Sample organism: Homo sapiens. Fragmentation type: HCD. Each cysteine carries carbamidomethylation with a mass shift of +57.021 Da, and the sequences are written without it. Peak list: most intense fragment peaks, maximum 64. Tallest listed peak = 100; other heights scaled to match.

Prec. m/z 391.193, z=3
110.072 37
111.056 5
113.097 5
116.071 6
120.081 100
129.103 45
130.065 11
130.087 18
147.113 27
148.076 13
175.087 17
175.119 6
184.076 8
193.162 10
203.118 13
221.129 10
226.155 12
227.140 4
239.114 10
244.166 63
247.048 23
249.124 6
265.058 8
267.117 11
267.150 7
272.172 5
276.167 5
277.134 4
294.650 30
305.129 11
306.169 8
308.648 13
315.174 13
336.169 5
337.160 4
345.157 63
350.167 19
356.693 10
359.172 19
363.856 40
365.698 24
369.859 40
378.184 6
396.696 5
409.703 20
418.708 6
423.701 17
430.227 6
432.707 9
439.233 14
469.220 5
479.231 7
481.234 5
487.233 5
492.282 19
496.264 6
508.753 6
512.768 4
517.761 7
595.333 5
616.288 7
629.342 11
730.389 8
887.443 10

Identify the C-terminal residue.
K, lysine.

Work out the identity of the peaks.
* 110.072 = imm. H
* 120.081 = imm. F
* 129.103 = y1-18
* 130.087 = y1-17
* 147.113 = y1
* 226.155 = y2-18
* 227.140 = y2-17
* 244.166 = y2
* 267.117 = a2
* 306.169 = y5-18(2+)
* 315.174 = y5(2+)
* 356.693 = y6-18(2+)
* 365.698 = y6(2+)
* 369.859 = prec-64(3+)
* 378.184 = b3-64
* 430.227 = y7-18(2+)
* 439.233 = y7(2+)
* 479.231 = b4-64
* 487.233 = int(FTHT)
* 492.282 = y4
* 512.768 = y8(2+)
* 616.288 = b5-64
* 629.342 = y5
* 730.389 = y6

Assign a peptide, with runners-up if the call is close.
M[Oxidation]FFTHTFPK [firm]

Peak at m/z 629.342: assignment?
m/z 629.342 is y5: the last 5 residues (HTFPK), charge 1+.

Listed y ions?
y1, y2, y4, y5, y6, y7 and y8.

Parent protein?
Histidine-rich glycoprotein (HRG, P04196), residues 517 to 525.